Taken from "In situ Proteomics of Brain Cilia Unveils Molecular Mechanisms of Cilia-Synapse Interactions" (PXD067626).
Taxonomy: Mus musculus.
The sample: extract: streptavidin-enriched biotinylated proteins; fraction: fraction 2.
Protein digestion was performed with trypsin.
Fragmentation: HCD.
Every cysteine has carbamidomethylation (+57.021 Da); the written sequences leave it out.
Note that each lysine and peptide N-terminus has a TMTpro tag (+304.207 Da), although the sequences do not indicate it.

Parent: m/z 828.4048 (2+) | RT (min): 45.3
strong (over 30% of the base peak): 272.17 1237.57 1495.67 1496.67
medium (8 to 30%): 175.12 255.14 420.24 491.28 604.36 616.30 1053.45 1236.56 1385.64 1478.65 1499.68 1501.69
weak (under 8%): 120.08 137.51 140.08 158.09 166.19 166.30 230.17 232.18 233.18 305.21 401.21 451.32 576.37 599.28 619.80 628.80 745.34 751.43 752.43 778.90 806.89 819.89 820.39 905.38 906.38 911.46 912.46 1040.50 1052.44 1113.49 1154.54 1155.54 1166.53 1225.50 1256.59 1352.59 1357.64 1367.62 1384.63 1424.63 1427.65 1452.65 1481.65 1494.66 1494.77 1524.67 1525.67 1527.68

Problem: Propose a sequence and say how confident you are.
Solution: DAIFCENTEPR
ID confidence: 99%

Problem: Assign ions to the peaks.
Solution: 175.12 (y1 +R); 272.17 (y2 +P); 401.21 (y3 +E); 616.30 (y5 +NT); 745.34 (y6 +E); 905.38 (y7 +C); 1052.44 (y8 +F); 1236.56 (y10 +AI); 420.24 (b1 +D); 491.28 (b2 +A); 604.36 (b3 +I); 751.43 (b4 +F); 911.46 (b5 +C); 1040.50 (b6 +E); 1154.54 (b7 +N); 1384.63 (b9 +TE); 158.09 (y1-NH3); 255.14 (y2-NH3); 599.28 (y5-NH3); 576.37 (a3); 819.89 (prec-NH3²⁺); 120.08 (Imm-F); 305.21 (whole tag); 820.39 (prec-NH3²⁺ M+1)